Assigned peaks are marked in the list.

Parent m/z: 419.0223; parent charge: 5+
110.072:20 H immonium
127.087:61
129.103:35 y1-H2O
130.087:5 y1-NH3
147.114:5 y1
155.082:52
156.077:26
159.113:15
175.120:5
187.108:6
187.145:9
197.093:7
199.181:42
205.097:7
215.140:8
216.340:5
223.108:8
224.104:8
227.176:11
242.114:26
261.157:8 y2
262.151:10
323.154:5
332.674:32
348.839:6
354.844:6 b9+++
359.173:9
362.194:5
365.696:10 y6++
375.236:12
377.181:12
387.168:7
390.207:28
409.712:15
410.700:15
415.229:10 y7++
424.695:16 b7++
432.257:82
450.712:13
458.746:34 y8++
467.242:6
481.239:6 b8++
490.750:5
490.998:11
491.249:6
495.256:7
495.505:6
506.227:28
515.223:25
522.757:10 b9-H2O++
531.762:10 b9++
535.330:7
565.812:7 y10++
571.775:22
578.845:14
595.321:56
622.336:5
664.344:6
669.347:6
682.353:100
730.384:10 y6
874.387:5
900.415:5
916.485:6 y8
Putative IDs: {"IKGC[Carbamidomethyl]HDHLTLSVSRPENK": "90%"}
PTMs: carbamidomethylation on C4
Monoisotopic mass: 2090.0691 Da
Mass error: +2.9 ppm
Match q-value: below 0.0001
Precursor neutral mass: 2090.075 Da
Stretches of unproven order: I1-H7, S13-E16
Likely co-fragmented peptide: GPSYGLSR (2+, m/z 418.72): b2 155.082, y1 175.120, b3 242.114, y2 262.151, y3 375.236, y4 432.257, y5 595.321, y6 682.353

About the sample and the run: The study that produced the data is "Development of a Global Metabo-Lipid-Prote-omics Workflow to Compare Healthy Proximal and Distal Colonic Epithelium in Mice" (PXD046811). Origin (species): Mus musculus. Peptides were produced with trypsin as the protease. Fragmentation by HCD; spectra measured on Q Exactive HF-X.